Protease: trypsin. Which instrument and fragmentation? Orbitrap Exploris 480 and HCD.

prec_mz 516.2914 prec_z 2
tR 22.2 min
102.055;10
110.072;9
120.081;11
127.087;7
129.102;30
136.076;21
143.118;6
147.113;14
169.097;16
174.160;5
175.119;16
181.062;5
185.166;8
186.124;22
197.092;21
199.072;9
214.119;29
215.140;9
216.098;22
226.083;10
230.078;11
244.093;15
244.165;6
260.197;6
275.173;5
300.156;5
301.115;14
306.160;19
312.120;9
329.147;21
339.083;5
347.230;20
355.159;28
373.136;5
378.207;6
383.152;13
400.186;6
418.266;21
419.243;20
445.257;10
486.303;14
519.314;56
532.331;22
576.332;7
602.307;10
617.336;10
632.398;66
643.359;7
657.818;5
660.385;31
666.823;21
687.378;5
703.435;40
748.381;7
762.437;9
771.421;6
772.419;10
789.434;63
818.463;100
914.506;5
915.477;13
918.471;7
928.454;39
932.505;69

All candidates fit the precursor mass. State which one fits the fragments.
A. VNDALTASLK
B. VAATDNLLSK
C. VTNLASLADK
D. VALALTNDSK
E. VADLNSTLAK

A. Matched b and y ions: 12 for A, 3 for B, 2 for C, 3 for D and 3 for E.

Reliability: 0.99
Interpreted peaks: 147.113 -> y1, 260.197 -> y2, 347.230 -> y3, 418.266 -> y4, 519.314 -> y5, 632.398 -> y6, 703.435 -> y7, 818.463 -> y8, 932.505 -> y9, 214.119 -> b2, 329.147 -> b3, 400.186 -> b4, 129.102 -> y1-H2O, 915.477 -> y9-NH3, 197.092 -> b2-NH3, 312.120 -> b3-NH3, 383.152 -> b4-NH3, 186.124 -> a2, 215.140 -> LT internal, 230.078 -> ND internal, 300.156 -> DAL internal, 301.115 -> NDA internal